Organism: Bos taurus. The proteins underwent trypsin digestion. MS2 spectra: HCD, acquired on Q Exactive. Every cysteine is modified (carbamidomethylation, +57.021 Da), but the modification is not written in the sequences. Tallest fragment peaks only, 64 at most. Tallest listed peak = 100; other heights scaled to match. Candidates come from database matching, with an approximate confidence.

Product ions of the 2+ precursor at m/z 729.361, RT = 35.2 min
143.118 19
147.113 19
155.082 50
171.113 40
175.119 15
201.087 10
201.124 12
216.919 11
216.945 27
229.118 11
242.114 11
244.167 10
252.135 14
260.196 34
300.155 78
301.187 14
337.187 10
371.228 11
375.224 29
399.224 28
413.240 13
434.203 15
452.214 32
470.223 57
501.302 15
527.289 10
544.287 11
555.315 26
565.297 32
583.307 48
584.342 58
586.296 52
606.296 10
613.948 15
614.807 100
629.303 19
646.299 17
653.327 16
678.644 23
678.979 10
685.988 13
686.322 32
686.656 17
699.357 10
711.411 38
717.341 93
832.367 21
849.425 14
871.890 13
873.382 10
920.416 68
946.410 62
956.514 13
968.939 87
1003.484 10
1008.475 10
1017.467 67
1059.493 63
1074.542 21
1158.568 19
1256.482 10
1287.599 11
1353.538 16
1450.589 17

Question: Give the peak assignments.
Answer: 147.113 = y1 +K | 717.341 = y6 | 832.367 = y7 +D | 946.410 = y8 +N | 1059.493 = y9 +L | 1158.568 = y10 +V | 1287.599 = y11 +E | 171.113 = b2 +VA | 300.155 = b3 +E | 399.224 = b4 +V | 143.118 = a2 | 371.228 = a4 | 413.240 = AEVL internal

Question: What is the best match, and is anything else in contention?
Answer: VAEVLNDPENTEK (secure, 99%)